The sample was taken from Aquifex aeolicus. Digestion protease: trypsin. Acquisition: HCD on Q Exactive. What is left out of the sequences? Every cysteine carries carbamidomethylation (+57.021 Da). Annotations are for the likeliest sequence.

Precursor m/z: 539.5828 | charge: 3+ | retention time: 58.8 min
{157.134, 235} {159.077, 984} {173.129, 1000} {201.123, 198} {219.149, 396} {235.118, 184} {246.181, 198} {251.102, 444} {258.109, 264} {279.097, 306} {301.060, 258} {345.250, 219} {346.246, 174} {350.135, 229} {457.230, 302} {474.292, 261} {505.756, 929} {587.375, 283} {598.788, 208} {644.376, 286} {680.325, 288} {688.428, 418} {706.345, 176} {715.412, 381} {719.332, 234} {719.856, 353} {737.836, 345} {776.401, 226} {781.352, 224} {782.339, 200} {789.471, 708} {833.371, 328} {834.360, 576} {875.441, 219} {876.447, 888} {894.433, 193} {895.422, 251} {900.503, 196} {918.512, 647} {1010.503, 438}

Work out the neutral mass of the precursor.
Subtract 1.00728 from the m/z and multiply the result by 3: 1615.727 Da.

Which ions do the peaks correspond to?
* 505.756 = y8 2+
* 1010.503 = y8
* 737.836 = y12 2+
* 457.230 = y7 2+
* 680.325 = y11 2+
* 258.109 = b3
* 350.135 = int ADY
* 776.401 = y6
* 598.788 = y10 2+
* 201.123 = y2-NH3
* 346.246 = y3

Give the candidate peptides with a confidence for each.
AADYADPHEWDKAK - very high
Probably mixed in: SAETTLEVVK, charge 2, m/z 538.80; its peaks: b2 159.077, y2 246.181, y3 345.250, y4 474.292, y5 587.375, y6 688.428, y7 789.471, y8 918.512